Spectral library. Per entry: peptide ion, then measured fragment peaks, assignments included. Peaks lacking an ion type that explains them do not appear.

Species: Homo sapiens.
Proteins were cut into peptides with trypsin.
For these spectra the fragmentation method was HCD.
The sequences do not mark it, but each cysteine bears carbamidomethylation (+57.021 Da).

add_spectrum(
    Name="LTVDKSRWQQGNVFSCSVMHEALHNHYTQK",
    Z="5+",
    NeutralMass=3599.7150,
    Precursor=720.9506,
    peakList=[
    (252.108, 8, "HN internal"),
    (258.144, 13, "y(2)-NH3"),
    (267.108, 14, "HE internal"),
    (269.106, 21, "MH internal"),
    (275.170, 13, "y(2)"),
    (296.196, 21, "b(3)-H2O"),
    (376.218, 34, "y(3)"),
    (429.234, 15, "b(4)"),
    (459.891, 18, "y(11)+++"),
    (464.228, 12, "y(7)++"),
    (503.573, 26, "y(12)+++"),
    (539.280, 44, "y(4)"),
    (556.285, 16, "y(9)++"),
    (582.967, 14, "b(15)+++"),
    (620.805, 13, "y(10)++"),
    (676.339, 41, "y(5)"),
    (689.333, 55, "y(11)++"),
    (689.836, 58, "y(11)++ 13C"),
    (696.980, 8, "y(17)+++"),
    (698.346, 18, "b(18)+++"),
    (707.362, 89, "b(12)++"),
    (717.544, 8, "prec-NH3^5"),
    (717.749, 15, "prec-NH3^5 13C"),
    (717.949, 15, "prec-NH3^5 13C2"),
    (718.147, 14, "prec-NH3^5 13C3"),
    (746.345, 21, "y(12)-NH3++"),
    (748.387, 38, "b(13)-NH3++"),
    (754.855, 49, "y(12)++"),
    (755.355, 65, "y(12)++ 13C"),
    (756.896, 74, "b(13)++"),
    (790.378, 41, "y(6)"),
    (804.388, 28, "y(13)++"),
    (830.423, 21, "b(14)++"),
    (847.903, 52, "y(14)++"),
    (864.936, 17, "b(15)-H2O++"),
    (865.439, 27, "b(15)-NH3++"),
    (873.948, 21, "b(15)++"),
    (919.405, 16, "y(15)-NH3++"),
    (927.440, 31, "y(7)"),
    (927.920, 42, "y(15)++"),
    (928.429, 57, "y(15)++ 13C"),
    (962.430, 8, "y(16)-H2O++"),
    (971.434, 100, "y(16)++"),
    (988.474, 14, "b(17)-H2O++"),
    (1040.525, 17, "y(8)"),
    (1044.972, 50, "y(17)++"),
    (1094.512, 7, "y(18)++"),
    (1095.007, 14, "y(18)++ 13C"),
    (1111.560, 21, "y(9)"),
    (1223.579, 8, "y(10)-NH3"),
    (1240.608, 21, "y(10)")
]
)
Confidence: 0.99